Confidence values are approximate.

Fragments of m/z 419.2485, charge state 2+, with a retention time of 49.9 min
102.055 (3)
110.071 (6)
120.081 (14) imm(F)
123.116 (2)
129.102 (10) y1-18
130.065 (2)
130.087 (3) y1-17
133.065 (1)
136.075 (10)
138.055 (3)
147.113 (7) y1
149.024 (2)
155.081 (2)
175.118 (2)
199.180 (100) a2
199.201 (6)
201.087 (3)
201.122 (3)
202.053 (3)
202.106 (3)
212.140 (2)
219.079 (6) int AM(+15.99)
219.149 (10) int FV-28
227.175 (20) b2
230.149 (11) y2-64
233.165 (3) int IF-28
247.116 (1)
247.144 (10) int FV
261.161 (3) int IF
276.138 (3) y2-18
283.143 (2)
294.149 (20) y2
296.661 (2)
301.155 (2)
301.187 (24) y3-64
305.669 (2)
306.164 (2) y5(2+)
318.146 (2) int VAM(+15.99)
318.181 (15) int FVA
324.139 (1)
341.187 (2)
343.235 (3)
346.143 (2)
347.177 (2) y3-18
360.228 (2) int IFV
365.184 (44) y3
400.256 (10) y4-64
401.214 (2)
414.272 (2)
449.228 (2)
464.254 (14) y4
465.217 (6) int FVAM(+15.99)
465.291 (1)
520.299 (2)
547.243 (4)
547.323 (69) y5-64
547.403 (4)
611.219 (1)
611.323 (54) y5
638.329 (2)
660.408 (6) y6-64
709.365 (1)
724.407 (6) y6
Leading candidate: LIFVAM(+15.99)K
Confidence: 0.99
Modifications: oxidation on M6 | Mass error: -0.7 ppm | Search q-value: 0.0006 | Protein match: Trimeric intracellular cation channel type A (Tmem38a, Q3TMP8) | Organism: Mus musculus

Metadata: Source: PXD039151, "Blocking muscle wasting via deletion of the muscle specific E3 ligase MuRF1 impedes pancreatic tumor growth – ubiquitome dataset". The biological material was derived from Mus musculus. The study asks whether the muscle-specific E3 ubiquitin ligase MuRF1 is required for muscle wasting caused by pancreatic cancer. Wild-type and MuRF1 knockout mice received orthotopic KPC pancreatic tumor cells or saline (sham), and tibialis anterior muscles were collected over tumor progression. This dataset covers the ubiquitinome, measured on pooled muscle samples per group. Conditions of this sample: material: tibialis anterior muscle (pooled); extract: diGly (K-ε-GG) ubiquitin remnant peptide enrichment. Proteins were proteolysed with trypsin. The fragmentation method was HCD, and the measurements were made on Orbitrap Fusion Lumos.